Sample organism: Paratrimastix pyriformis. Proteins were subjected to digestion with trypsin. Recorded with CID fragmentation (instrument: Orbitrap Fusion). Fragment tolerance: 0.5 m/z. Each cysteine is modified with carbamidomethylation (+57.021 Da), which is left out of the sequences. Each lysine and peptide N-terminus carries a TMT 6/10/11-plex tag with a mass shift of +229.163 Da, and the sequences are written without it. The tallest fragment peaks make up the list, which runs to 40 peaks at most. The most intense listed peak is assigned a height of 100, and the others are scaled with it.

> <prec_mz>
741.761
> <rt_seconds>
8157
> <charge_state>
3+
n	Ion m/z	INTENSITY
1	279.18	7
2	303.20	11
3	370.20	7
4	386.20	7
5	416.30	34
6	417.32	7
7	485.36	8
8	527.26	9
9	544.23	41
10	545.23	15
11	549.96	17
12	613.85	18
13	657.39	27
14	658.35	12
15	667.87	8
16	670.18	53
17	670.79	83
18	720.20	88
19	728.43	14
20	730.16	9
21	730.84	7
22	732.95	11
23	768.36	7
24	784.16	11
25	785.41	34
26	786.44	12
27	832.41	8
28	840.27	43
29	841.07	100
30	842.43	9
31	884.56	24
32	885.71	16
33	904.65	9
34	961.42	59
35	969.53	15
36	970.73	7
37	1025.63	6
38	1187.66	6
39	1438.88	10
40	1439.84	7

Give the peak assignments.
y2 303.20
y3 416.30
y4 544.23
y5 657.39
y6 785.41
y7 884.56
b5 728.43
b7 969.53
b7^2 485.36
b8^2 549.96
b9^2 613.85
b10^2 670.79
b11 1438.88
b11^2 720.20
b12^2 784.16
b13^2 840.27
b14^2 904.65
b15^2 961.42
y4-17 527.26
y6-17 768.36
y3 M+1 417.32
y4 M+1 545.23
y5 M+1 658.35
y6 M+1 786.44
y7 M+1 885.71
b7 M+1 970.73
b11 M+1 1439.84

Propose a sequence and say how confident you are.
GLEAQLQEQLVQLQLQR
Estimated probability: 0.99

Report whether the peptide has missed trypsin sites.
There are none.

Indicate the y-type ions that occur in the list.
y2, y3, y4, y5, y6 and y7.

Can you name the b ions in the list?
b5, b7, b8, b9, b10, b11, b12, b13, b14 and b15.

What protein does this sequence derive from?
Uncharacterized protein (PAPYR_5087, A0ABQ8UKT0), residues 858 to 874.